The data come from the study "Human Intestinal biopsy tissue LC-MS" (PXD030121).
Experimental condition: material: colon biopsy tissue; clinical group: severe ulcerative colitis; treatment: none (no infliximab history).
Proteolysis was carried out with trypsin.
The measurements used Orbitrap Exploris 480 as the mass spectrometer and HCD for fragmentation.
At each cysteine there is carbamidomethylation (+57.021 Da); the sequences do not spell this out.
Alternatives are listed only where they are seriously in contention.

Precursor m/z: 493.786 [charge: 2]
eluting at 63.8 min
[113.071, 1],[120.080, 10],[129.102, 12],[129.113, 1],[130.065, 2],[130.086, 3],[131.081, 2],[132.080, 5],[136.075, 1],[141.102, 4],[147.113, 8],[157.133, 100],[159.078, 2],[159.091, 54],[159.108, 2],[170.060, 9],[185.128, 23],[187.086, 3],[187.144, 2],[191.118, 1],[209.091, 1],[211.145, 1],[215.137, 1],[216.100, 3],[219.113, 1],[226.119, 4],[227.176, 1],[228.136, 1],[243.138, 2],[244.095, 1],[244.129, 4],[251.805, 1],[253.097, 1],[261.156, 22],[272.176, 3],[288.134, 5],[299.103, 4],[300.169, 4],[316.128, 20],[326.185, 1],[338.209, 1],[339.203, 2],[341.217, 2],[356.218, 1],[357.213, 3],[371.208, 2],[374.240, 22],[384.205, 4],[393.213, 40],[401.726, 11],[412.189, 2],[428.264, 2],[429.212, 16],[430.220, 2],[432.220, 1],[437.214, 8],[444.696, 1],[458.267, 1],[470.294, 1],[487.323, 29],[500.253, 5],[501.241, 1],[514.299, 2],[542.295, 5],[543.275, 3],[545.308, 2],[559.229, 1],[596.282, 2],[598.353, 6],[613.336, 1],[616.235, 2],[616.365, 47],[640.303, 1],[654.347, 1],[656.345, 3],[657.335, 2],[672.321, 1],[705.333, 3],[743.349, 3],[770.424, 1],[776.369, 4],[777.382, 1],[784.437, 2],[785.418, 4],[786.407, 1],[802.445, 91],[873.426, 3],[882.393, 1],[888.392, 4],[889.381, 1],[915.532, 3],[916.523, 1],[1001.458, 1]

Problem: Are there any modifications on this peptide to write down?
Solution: Modifications to report: none.

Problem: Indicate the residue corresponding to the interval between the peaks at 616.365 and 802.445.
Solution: That is a gap of 186.080, so it matches tryptophan (W) (residue mass 186.079).

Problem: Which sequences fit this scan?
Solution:
- ALWEILNK (prob. 99%)

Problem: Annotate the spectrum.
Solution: {"129.102": "y1-H2O+", "130.086": "y1-NH3+", "147.113": "y1+", "157.133": "a2+", "159.091": "immonium W", "185.128": "b2+", "227.176": "int. IL", "228.136": "int. LN", "244.129": "y2-NH3+", "261.156": "y2+", "288.134": "int. WE-CO", "300.169": "y5-NH3++", "316.128": "int. WE", "338.209": "int. EIL-H2O", "341.217": "int. ILN", "356.218": "int. EIL", "357.213": "y3-NH3+", "371.208": "b3+", "374.240": "y3+", "393.213": "y6-NH3++", "401.726": "y6++", "429.212": "int. LWE", "458.267": "y7++", "470.294": "y4-NH3+", "487.323": "y4+", "500.253": "b4+", "542.295": "int. LWEI", "598.353": "y5-H2O+", "613.336": "b5+", "616.365": "y5+", "784.437": "y6-H2O+", "785.418": "y6-NH3+", "802.445": "y6+", "915.532": "y7+"}

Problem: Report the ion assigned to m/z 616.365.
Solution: The signal at m/z 616.365 corresponds to y5+, namely the last 5 residues (EILNK), charge 1+.